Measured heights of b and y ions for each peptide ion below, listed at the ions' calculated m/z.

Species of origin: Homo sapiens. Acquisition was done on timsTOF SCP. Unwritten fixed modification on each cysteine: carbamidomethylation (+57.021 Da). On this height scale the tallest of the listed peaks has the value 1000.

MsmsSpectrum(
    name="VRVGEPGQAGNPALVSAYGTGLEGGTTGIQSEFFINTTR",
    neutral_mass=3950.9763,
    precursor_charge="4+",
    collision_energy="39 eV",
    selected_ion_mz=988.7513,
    masses=[377.2143,491.2572,533.2755,541.3093,557.7800,581.8018,604.3413,617.3204,638.3621,673.8624,678.3513,706.8621,723.3966,751.4097,766.9126,802.4312,823.4421,883.9628,894.4792,898.4781,912.4736,929.4525,962.9974,1027.5208,1065.5436,1093.5398,1112.5715,1114.5527,1220.1168,1242.6113],
    heights=[488,884,1000,783,954,961,604,845,667,977,706,349,830,163,659,729,620,837,147,481,969,504,550,922,310,388,542,264,589,364],
    label=["y3","y4","b11++","b5","y9++","b12++","y5","b13++","b6","b14++","y11++","y12++","b15++","y6","b16++","b17++","b8","b18++","b9","y7","b19++","y17++","b20++","y8","b11","y21++","b23++","y9","b26++","y10"]
)

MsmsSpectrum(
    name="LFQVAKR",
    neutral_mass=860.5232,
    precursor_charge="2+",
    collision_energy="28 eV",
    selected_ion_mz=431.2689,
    masses=[303.2139,374.2510,389.2183,473.3195,601.3780,748.4464],
    heights=[399,442,312,683,1000,361],
    label=["y2","y3","b3","y4","y5","y6"]
)

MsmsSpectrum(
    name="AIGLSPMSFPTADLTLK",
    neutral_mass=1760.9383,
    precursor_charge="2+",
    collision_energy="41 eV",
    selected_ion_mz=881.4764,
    masses=[355.2340,361.2445,442.2660,474.3286,757.3913,858.4931,904.4597,1005.5615,1092.5935,1320.6868,1577.8243],
    heights=[885,588,1000,458,489,366,344,466,481,649,298],
    label=["b4","y3","b5","y4","b8","y8","b9","y9","y10","y12","y15"]
)

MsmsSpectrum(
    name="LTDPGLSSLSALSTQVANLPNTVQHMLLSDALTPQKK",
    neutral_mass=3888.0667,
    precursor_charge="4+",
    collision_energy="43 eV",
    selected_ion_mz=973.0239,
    masses=[330.1660,500.3191,1011.0460,1042.5415,1100.6310,1155.6256,1273.6917,1343.7053,1367.7314,1424.2734],
    heights=[778,616,707,343,727,666,980,616,1000,91],
    label=["b3","y4","y18++","b11","y10","b12","y23++","b14","y25++","y26++"]
)

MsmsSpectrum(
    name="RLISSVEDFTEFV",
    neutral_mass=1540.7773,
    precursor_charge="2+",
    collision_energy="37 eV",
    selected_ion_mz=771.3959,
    masses=[265.1547,383.2765,470.3085,495.2449,557.3406,642.3134,656.4090,785.4516,900.4785,1047.5469,1277.6372],
    heights=[1000,971,285,423,496,503,482,693,503,387,416],
    label=["y2","b3","b4","y4","b5","y5","b6","b7","b8","b9","b11"]
)

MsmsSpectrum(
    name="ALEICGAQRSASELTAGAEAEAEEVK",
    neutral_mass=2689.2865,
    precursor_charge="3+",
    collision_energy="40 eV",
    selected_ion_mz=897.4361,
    masses=[314.1711,427.2551,488.2351,504.2664,587.2858,622.8062,687.3275,775.3832,794.3934,843.4029,893.9412,904.4258,924.4527,975.4630,1032.4844,1103.5215,1157.5731,1204.5692],
    heights=[849,630,445,454,202,992,428,1000,975,790,630,378,605,756,824,202,513,471],
    label=["b3","b4","y9++","y4","b5","b12++","b13++","y7","b15++","b8","b18++","y8","y18++","y9","y10","y11","b11","y12"]
)

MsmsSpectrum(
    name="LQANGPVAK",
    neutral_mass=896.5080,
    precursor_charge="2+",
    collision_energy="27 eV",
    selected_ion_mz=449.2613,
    masses=[242.1499,313.1870,414.2711,471.2926,585.3355,656.3726,784.4312],
    heights=[1000,876,579,752,744,471,661],
    label=["b2","b3","y4","y5","y6","y7","y8"]
)

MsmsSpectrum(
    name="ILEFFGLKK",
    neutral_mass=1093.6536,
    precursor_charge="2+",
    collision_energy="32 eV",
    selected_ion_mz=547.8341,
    masses=[227.1754,275.2078,356.2180,388.2918,445.3133,503.2864,592.3817,707.3763,739.4501,868.4927,981.5768],
    heights=[424,397,238,337,179,131,238,161,561,1000,347],
    label=["b2","y2","b3","y3","y4","b4","y5","b6","y6","y7","y8"]
)

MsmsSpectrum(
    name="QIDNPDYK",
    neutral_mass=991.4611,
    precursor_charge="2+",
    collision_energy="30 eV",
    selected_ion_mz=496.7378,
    masses=[310.1761,357.1768,425.2031,522.2559,636.2988,751.3257,846.3629,864.4098],
    heights=[908,294,260,1000,185,382,286,618],
    label=["y2","b3","y3","y4","y5","y6","b7","y7"]
)

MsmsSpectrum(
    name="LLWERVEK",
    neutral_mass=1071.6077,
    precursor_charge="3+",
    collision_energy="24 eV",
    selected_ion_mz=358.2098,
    masses=[276.1554,423.7271,480.2691,531.3250,660.3675,846.4468],
    heights=[689,854,1000,815,874,388],
    label=["y2","y6++","y7++","y4","y5","y6"]
)

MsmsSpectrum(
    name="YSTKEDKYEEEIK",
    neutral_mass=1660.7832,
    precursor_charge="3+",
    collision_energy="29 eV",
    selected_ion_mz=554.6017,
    masses=[251.1026,260.1969,389.2395,405.6976,426.7085,469.7451,480.2453,508.2402,518.2820,527.2586,591.7798,609.2878,647.3246,655.8273,701.8041,706.3512,724.3148,749.8672,758.3461,810.3880,852.4098,938.4829,1053.5099,1182.5525],
    heights=[223,306,252,432,279,462,146,721,229,345,319,309,492,708,458,685,276,1000,585,428,233,143,159,173],
    label=["b2","y2","y3","y6++","b7++","y7++","b4","b8++","y4","y8++","y9++","b5","y5","y10++","b11++","y11++","b6","y12++","b12++","y6","b7","y7","y8","y9"]
)